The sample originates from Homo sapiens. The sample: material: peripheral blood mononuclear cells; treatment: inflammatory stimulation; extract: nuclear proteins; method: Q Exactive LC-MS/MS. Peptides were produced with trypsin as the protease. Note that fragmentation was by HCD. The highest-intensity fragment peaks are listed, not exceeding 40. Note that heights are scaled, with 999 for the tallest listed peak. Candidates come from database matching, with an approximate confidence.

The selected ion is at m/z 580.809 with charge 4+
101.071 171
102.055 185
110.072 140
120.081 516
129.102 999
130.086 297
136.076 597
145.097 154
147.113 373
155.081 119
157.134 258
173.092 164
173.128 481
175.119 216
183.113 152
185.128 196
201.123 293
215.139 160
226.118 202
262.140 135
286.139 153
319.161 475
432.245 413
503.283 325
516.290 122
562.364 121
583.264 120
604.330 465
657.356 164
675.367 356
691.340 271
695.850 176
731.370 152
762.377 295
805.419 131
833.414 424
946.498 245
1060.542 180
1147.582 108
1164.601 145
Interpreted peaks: 147.113 is y1, 262.140 is y2, 319.161 is y3, 432.245 is y4, 503.283 is y5, 604.330 is y6, 675.367 is y7, 691.340 is b5, 762.377 is b6, 833.414 is b7, 946.498 is b8, 1060.542 is b9, 1147.582 is b10, 695.850 is b12++, 731.370 is b13++, 129.102 is y1-H2O, 130.086 is y1-NH3, 657.356 is y7-H2O, 805.419 is a7, 145.097 is internal AT-CO, 155.081 is internal AT-H2O, 157.134 is internal AL-CO, 173.092 is internal AT, 185.128 is internal AL, 286.139 is internal LGD, 102.055 is Imm-E, 136.076 is Imm-Y
Peptide: LREYEAALNSKDAALATALGDK [very high, 99%]
Molecular formula: C100H166N28O35
Calculated monoisotopic mass: 2319.2070 Da
Protein match: Lamin-B1 (LMNB1, P20700)
Species: Homo sapiens
Stretches of unproven order: L1-E5, K11-D12, A14-L15